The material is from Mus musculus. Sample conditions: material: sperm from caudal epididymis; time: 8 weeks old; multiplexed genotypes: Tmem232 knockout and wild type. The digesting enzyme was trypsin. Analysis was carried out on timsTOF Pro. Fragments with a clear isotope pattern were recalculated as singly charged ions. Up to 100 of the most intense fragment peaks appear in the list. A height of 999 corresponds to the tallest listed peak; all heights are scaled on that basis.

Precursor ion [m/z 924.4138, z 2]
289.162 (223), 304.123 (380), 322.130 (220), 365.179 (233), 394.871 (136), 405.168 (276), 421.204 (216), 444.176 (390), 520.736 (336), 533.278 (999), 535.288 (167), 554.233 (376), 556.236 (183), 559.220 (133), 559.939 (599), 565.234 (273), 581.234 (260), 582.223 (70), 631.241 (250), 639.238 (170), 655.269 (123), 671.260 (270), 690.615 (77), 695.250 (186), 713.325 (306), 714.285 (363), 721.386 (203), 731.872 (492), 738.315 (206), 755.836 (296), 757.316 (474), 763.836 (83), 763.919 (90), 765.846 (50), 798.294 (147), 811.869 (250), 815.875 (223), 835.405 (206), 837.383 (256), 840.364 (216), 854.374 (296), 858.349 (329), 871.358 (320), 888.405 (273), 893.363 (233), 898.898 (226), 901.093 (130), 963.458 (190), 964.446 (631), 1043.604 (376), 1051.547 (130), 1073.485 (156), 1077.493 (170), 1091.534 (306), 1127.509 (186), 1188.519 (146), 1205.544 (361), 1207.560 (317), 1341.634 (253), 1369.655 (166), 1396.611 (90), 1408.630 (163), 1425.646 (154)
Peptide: ASYTGYNQEDSVIMNR [90%]
Modified residues: none | Elemental formula: C77H118N22O29S | Monoisotopic mass: 1846.8156 Da | Precursor mass error: -1.4 ppm | Explained intensity: 13% | Bonds covered: 5 of 15 | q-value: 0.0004 | Protein: DNA-directed RNA polymerase II subunit RPB2 (Polr2b, Q8CFI7) | Position in protein: 783-798 | Neutral mass: 1846.813 Da | Specificity: one end was not made by the enzyme | Order not fixed by the main ion series: A1-T4, G5-Y6, E9-M14, N15-R16
Peak annotations: 289.162 = y2; 963.458 = y8; 1205.544 = y10; 1425.646 = y12; 713.325 = y12^2; 757.316 = b7; 1188.519 = y10-NH3; 1408.630 = y12-NH3